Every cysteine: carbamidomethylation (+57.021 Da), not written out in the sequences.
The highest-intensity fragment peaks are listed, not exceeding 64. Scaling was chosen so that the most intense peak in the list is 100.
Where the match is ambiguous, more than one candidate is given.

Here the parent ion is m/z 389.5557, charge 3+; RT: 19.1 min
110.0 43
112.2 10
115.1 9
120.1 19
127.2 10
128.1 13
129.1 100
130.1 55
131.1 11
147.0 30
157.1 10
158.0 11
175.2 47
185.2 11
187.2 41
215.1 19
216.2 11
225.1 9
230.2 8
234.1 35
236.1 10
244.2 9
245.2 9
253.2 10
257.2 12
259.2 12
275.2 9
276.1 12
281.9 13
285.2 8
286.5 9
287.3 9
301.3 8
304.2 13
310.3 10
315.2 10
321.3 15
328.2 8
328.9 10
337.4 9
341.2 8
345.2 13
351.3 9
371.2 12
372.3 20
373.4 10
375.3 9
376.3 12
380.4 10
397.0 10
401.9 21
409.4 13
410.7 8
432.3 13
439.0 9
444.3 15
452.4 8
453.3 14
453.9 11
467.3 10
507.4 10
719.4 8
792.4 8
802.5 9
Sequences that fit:
#1 RFKGTETISK, secure
Precursor error: -0.2 ppm
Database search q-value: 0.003
From protein: Peptidyl-prolyl cis-trans isomerase FKBP3 (Fkbp3, Q62446)
Measured neutral mass: 1165.645 Da
Order not fixed by the main ion series: R1-F2, K3-G4, T5-E6
Labelled peaks:
110.0 43 ?
112.2 10 ?
115.1 9 ?
120.1 19 Imm-F
127.2 10 ?
128.1 13 ?
129.1 100 a1 or y1-H2O
130.1 55 ?
131.1 11 ?
147.0 30 y1
157.1 10 ?
158.0 11 ?
175.2 47 ?
185.2 11 ?
187.2 41 ?
215.1 19 ?
216.2 11 ?
225.1 9 ?
230.2 8 ?
234.1 35 y2
236.1 10 ?
244.2 9 ?
245.2 9 b4^2
253.2 10 ?
257.2 12 ?
259.2 12 ?
275.2 9 ?
276.1 12 a2
281.9 13 ?
285.2 8 ?
286.5 9 ?
287.3 9 ?
301.3 8 ?
304.2 13 b2
310.3 10 ?
315.2 10 ?
321.3 15 ?
328.2 8 ?
328.9 10 ?
337.4 9 ?
341.2 8 ?
345.2 13 ?
351.3 9 ?
371.2 12 ?
372.3 20 ?
373.4 10 ?
375.3 9 ?
376.3 12 ?
380.4 10 ?
397.0 10 ?
401.9 21 ?
409.4 13 ?
410.7 8 b7^2
432.3 13 b3 or y8^2
439.0 9 ?
444.3 15 ?
452.4 8 ?
453.3 14 ?
453.9 11 ?
467.3 10 b8^2
507.4 10 ?
719.4 8 b6
792.4 8 ?
802.5 9 ?

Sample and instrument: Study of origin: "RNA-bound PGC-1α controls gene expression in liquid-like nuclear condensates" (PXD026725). The sample originates from Mus musculus. Proteins were digested with trypsin. Fragment m/z values are accurate only to about 0.5.